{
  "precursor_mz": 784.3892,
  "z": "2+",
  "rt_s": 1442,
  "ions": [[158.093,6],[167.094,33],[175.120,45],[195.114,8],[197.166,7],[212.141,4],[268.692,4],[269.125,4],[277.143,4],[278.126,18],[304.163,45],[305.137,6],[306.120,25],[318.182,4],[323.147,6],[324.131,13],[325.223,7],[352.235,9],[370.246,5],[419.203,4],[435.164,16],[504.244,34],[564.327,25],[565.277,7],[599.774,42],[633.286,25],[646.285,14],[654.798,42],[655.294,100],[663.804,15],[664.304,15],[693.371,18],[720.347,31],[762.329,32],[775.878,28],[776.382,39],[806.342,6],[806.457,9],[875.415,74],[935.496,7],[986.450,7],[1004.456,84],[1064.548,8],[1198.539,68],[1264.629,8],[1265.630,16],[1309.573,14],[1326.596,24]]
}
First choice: KIQH[+57.0215]ELEEAEER 45%; or KLQH[+57.0215]ELEEAEER 45%
Mass alone cannot separate the I and L versions.
Labelled peaks (best match): 175.120 [y1+], 304.163 [y2+], 504.244 [y4+], 633.286 [y5+], 762.329 [y6+], 875.415 [y7+], 1004.456 [y8+], 1198.539 [y9+], 599.774 [y9++], 1326.596 [y10+], 663.804 [y10++], 720.347 [y11++], 370.246 [b3+], 564.327 [b4+], 693.371 [b5+], 806.457 [b6+], 935.496 [b7+], 1064.548 [b8+], 1264.629 [b10+], 158.093 [y1-NH3+], 986.450 [y8-H2O+], 1309.573 [y10-NH3+], 654.798 [y10-H2O++], 655.294 [y10-NH3++], 352.235 [b3-H2O+], 775.878 [prec-NH3++], 306.120 [int. H[+57.0215]E-H2O], 323.147 [int. QH[+57.0215]], 324.131 [int. H[+57.0215]E], 565.277 [int. IQH[+57.0215]E], 664.304 [y10++ iso1], 776.382 [prec-NH3++ iso1]

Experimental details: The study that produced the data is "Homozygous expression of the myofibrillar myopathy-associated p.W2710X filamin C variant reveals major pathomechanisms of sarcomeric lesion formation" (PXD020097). This sample is of Mus musculus origin. Sample conditions: material: soleus muscle fiber sarcoplasm, laser-microdissected; extract: tryptic digest. The digesting enzyme was trypsin. The instrument in this experiment was Q Exactive.